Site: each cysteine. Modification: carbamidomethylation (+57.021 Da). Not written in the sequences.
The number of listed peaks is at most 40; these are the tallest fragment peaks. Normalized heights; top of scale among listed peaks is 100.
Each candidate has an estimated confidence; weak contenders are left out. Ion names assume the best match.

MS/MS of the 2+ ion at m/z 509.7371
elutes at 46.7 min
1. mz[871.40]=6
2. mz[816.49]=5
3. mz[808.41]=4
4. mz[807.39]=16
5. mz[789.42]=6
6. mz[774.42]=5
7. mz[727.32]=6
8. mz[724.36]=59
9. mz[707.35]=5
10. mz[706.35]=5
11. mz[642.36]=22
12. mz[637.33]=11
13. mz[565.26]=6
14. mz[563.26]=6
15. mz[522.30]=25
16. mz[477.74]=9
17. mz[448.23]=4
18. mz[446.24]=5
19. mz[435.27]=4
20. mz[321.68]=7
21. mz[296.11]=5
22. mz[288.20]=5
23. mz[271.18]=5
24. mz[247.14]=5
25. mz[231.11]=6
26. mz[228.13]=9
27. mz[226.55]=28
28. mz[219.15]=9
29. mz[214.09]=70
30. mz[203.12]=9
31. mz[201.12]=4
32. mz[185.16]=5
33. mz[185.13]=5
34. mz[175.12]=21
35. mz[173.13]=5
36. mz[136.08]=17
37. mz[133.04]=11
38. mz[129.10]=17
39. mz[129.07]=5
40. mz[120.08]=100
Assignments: 175.12: y1 +R; 288.20: y2 +I; 435.27: y3 +F; 522.30: y4 +S; 637.33: y5 +D; 724.36: y6 +S; 871.40: y7 +M[Oxidation]; 271.18: y2-NH3; 706.35: y6-H2O; 231.11: b2-CH4SO; 477.74: p-CH4SO++; 120.08: immonium F
Candidates, best first:
1. FM[Oxidation]SDSFIR (confidence 0.99)
Molecular formula: C45H67N11O14S | Calculated mass: 1017.4590 Da | Precursor error: +0.7 ppm | Bond coverage: 7 of 7 | Source protein: Beta-galactosidase (Ferpe_0848, H9UBS1) | Observed mass: 1017.460 Da | Residues whose order the peaks leave open: none

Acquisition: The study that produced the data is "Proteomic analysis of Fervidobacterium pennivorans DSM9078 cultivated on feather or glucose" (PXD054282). Sampled organism(s): Fervidobacterium pennivorans DSM 9078. Recorded for this sample: strain: DSM 9078; genome: CP003260. Digestion of the proteins employed trypsin. Acquired on Orbitrap Exploris 480.